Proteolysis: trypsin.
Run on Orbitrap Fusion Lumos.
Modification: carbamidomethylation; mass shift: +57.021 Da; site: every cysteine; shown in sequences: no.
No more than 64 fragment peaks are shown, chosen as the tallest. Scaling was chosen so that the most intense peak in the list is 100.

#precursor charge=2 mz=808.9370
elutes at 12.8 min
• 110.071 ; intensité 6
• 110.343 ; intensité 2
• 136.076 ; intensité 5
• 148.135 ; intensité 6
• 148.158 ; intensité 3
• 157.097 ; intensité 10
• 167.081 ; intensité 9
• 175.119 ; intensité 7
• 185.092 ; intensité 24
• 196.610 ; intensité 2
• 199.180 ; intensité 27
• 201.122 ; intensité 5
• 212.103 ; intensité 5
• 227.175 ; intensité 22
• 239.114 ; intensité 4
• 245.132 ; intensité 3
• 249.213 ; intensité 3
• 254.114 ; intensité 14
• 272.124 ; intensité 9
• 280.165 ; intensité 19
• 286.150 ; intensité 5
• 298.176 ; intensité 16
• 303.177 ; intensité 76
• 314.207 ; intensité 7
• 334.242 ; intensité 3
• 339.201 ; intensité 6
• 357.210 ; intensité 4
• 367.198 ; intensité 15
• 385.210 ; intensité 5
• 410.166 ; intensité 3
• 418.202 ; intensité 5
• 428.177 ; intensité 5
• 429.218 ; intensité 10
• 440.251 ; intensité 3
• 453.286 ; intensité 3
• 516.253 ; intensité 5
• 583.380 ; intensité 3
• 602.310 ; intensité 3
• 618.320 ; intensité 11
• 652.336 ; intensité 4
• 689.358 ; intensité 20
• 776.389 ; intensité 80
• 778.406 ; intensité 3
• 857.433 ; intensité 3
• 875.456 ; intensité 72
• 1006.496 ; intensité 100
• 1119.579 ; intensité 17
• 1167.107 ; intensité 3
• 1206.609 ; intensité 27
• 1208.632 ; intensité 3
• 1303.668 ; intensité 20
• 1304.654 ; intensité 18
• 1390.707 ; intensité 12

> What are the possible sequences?
  ILSPSIMVSASIDQR (prob. 99%)

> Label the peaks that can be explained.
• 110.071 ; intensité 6 [n/a]
• 110.343 ; intensité 2 [n/a]
• 136.076 ; intensité 5 [n/a]
• 148.135 ; intensité 6 [n/a]
• 148.158 ; intensité 3 [n/a]
• 157.097 ; intensité 10 [int(SP-CO)]
• 167.081 ; intensité 9 [int(SP-H2O)]
• 175.119 ; intensité 7 [y1]
• 185.092 ; intensité 24 [int(SP)]
• 196.610 ; intensité 2 [n/a]
• 199.180 ; intensité 27 [a2]
• 201.122 ; intensité 5 [int(LS)]
• 212.103 ; intensité 5 [n/a]
• 227.175 ; intensité 22 [b2]
• 239.114 ; intensité 4 [n/a]
• 245.132 ; intensité 3 [int(IM)]
• 249.213 ; intensité 3 [n/a]
• 254.114 ; intensité 14 [int(SPS-H2O)]
• 272.124 ; intensité 9 [int(SPS)]
• 280.165 ; intensité 19 [int(LSP-H2O)]
• 286.150 ; intensité 5 [y2-NH3]
• 298.176 ; intensité 16 [int(LSP)]
• 303.177 ; intensité 76 [y2]
• 314.207 ; intensité 7 [b3]
• 334.242 ; intensité 3 [n/a]
• 339.201 ; intensité 6 [n/a]
• 357.210 ; intensité 4 [n/a]
• 367.198 ; intensité 15 [n/a]
• 385.210 ; intensité 5 [int(LSPS)]
• 410.166 ; intensité 3 [n/a]
• 418.202 ; intensité 5 [y3]
• 428.177 ; intensité 5 [n/a]
• 429.218 ; intensité 10 [int(PSIM)]
• 440.251 ; intensité 3 [n/a]
• 453.286 ; intensité 3 [n/a]
• 516.253 ; intensité 5 [n/a]
• 583.380 ; intensité 3 [n/a]
• 602.310 ; intensité 3 [n/a]
• 618.320 ; intensité 11 [y5]
• 652.336 ; intensité 4 [y12++]
• 689.358 ; intensité 20 [y6]
• 776.389 ; intensité 80 [y7]
• 778.406 ; intensité 3 [n/a]
• 857.433 ; intensité 3 [n/a]
• 875.456 ; intensité 72 [y8]
• 1006.496 ; intensité 100 [y9]
• 1119.579 ; intensité 17 [y10]
• 1167.107 ; intensité 3 [n/a]
• 1206.609 ; intensité 27 [y11]
• 1208.632 ; intensité 3 [n/a]
• 1303.668 ; intensité 20 [y12]
• 1304.654 ; intensité 18 [n/a]
• 1390.707 ; intensité 12 [y13]

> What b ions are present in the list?
b2 and b3.

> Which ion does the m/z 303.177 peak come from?
Identity of m/z 303.177: y2 - the last 2 residues (QR), charge 1+.